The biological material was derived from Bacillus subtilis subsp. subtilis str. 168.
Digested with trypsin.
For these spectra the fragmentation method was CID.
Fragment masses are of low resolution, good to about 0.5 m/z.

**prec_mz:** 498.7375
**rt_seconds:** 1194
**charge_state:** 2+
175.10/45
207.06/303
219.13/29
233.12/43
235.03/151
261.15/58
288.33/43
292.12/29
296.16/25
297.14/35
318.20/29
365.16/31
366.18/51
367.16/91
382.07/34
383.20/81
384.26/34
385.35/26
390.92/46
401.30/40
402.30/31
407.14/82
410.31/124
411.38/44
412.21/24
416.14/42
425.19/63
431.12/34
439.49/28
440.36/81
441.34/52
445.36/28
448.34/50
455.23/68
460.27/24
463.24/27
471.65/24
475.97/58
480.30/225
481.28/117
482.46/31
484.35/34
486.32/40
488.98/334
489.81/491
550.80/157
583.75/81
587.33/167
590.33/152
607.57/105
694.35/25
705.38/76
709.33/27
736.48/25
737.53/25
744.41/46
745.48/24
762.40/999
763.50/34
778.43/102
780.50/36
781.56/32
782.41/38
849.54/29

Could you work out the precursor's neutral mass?
995.460 Da, which is the difference m/z − 1.00728 multiplied by 2.

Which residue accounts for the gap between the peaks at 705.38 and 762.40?
That is a gap of 57.02, so it matches glycine (G) (residue mass 57.02).

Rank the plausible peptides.
SFGDSSQLR
Est. probability: 99%
Also possible: none in contention

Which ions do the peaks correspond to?
y1 +R at 175.10; y2 +L at 288.33; y5 +SSQ at 590.33; y6 +D at 705.38; y7 +G at 762.40; b2 +SF at 235.03; b3 +G at 292.12; b4 +D at 407.14; b7 +SSQ at 709.33; y4-NH3 at 486.32; y7-H2O at 744.41; a2 at 207.06; parent-H2O^2 at 489.81; y7-H2O iso1 at 745.48; y7 iso1 at 763.50